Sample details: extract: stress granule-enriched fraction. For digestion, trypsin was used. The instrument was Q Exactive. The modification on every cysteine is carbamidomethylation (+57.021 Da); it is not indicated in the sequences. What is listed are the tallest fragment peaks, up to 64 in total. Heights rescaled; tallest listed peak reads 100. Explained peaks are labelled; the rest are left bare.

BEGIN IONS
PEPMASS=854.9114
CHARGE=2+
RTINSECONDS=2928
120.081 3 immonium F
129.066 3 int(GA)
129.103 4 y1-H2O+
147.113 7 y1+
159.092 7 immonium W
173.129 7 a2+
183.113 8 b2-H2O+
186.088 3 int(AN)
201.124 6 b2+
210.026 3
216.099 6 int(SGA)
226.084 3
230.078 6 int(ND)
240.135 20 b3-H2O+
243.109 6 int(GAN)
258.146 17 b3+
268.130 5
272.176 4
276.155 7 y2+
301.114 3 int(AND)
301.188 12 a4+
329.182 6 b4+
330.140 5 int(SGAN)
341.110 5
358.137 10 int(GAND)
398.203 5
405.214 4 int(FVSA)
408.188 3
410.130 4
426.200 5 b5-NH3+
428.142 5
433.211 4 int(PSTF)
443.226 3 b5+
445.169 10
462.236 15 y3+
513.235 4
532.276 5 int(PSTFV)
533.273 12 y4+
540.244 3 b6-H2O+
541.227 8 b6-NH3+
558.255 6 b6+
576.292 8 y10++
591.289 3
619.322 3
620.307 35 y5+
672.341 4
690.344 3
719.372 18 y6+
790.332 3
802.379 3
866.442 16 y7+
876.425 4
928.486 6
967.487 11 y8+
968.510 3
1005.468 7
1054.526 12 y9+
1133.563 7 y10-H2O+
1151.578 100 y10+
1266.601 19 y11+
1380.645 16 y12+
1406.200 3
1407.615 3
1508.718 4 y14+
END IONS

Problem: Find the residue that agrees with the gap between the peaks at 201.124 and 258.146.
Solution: The step is 57.022; glycine (G) has residue mass 57.021 and matches it.

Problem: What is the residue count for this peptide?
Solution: 16 residues long.

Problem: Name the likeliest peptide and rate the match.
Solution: LSGANDPSTFVSAWEK
Posterior probability: 99%

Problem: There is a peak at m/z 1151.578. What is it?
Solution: What appears at m/z 1151.578 is y10+, namely the last 10 residues (PSTFVSAWEK), charge 1+.

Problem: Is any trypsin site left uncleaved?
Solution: None.

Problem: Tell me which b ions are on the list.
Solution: b2, b3, b4, b5 and b6.